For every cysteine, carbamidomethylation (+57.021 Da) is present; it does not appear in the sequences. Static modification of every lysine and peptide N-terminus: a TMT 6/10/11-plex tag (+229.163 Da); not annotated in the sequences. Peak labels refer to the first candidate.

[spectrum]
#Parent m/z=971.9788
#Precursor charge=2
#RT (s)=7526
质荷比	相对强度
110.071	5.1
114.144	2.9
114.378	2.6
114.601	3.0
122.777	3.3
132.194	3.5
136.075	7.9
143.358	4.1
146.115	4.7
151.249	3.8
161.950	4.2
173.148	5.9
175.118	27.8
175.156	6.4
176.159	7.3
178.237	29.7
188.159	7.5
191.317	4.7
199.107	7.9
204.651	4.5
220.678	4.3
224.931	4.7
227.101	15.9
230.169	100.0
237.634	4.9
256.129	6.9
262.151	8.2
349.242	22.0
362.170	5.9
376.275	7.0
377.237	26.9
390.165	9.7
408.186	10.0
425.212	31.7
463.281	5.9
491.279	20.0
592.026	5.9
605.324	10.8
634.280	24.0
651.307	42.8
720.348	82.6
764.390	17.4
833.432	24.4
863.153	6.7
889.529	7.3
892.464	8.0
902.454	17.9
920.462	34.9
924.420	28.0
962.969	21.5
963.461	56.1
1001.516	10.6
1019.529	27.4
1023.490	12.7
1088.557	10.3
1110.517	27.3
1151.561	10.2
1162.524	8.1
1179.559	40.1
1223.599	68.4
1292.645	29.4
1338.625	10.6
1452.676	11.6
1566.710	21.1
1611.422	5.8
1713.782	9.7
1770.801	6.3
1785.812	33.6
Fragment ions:
mz,ion
175.118,y(1) +R
262.151,y(2) +S
425.212,y(3) +Y
651.307,y(5) +PE
764.390,y(6) +L
924.420,y(7) +C
1023.490,y(8) +V
1110.517,y(9) +S
1223.599,y(10) +L
1338.625,y(11) +D
1452.676,y(12) +N
1566.710,y(13) +N
377.237,b(1) +F
491.279,b(2) +N
605.324,b(3) +N
720.348,b(4) +D
833.432,b(5) +L
920.462,b(6) +S
1019.529,b(7) +V
1179.559,b(8) +C
1292.645,b(9) +L
408.186,y(3)-17
634.280,y(5)-17
902.454,b(6)-18
1001.516,b(7)-18
1162.524,b(8)-17
349.242,a(1)
463.281,a(2)
892.464,a(6)
1151.561,a(8)
962.969,precursor-18^2
963.461,precursor-17^2
199.107,internal PE-28
227.101,internal PE
390.165,internal PEY
136.075,imm Y
230.169,intact tag
Sequence: FNNDLSVCLPEYSR
Match probability: 0.99
Theoretical neutral mass: 1941.9458 Da | Precursor mass error: -1.4 ppm | Matched intensity: 81% | Cleavages seen: 12 of 13 | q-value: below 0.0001 | Organism: Felis catus | Precursor neutral mass: 1941.943 Da | Residues the ladder does not order: P10-E11

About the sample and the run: Sample origin: Felis catus. Proteolytic enzyme: trypsin. Data were collected on Orbitrap Fusion Lumos.